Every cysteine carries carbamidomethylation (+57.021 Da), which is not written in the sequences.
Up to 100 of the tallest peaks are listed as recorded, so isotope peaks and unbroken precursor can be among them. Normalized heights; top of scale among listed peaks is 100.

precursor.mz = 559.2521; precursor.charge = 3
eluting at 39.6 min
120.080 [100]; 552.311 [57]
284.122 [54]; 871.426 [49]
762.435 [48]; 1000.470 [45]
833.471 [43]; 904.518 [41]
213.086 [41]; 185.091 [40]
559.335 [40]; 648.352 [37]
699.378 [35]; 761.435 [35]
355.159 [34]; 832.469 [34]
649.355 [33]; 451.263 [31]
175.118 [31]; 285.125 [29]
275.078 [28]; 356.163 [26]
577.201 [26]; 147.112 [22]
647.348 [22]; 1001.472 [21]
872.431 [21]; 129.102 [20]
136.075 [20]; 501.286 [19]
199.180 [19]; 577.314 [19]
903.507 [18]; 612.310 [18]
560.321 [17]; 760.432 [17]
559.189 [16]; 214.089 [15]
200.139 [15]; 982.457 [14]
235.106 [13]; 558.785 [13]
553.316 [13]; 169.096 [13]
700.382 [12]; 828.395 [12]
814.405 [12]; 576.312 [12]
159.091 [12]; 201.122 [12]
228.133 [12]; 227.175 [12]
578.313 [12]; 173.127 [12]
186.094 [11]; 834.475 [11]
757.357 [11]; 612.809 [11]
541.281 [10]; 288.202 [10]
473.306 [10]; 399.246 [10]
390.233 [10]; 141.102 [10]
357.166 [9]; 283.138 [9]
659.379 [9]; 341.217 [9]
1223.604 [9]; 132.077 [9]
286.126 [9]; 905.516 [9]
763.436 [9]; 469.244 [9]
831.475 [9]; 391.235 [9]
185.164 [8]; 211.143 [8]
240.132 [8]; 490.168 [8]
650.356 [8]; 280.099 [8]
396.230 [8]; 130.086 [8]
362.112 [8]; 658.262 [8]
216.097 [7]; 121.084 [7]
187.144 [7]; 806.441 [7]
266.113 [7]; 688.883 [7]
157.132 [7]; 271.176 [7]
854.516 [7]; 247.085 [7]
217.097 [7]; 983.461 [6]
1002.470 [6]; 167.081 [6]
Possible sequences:
#1 NCSQSVEGDFTYLR, confident
Modifications: only the fixed ones; Chemical formula: C70H106N20O26S; Precursor mass error: +2.2 ppm; Explained intensity: 32%; Bonds covered: 12 of 13; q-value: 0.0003; Taxon: Caenorhabditis elegans; Order not fixed by the main ion series: N1-C2
Ion assignments:
immonium F 120.08
immonium F M+1 121.08
immonium Y 136.08
y1 175.12
a2 247.09
y2-NH3 271.18
b2 275.08
y2 288.20
b3 362.11
y3 451.26
b4 490.17
y4 552.31
y4 M+1 553.32
b5 577.20
b6-H2O 658.26
y5 699.38
y5 M+1 700.38
y6 814.41
y7 871.43
y7 M+1 872.43
y8-H2O 982.46
y8-H2O M+1 983.46
y8 1000.47
y8 M+1 1001.47
y8 M+2 1002.47

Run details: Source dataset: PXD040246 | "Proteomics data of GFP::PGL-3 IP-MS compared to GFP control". Sample origin: Caenorhabditis elegans. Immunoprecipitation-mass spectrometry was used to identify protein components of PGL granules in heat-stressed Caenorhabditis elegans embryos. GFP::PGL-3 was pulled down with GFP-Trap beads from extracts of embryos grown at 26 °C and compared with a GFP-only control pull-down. Sample conditions: material: embryos; treatment: heat stress (26 °C); extract: GFP-Trap immunoprecipitation. The protease here was trypsin. Acquisition details: instrument Orbitrap Exploris 480, fragmentation HCD.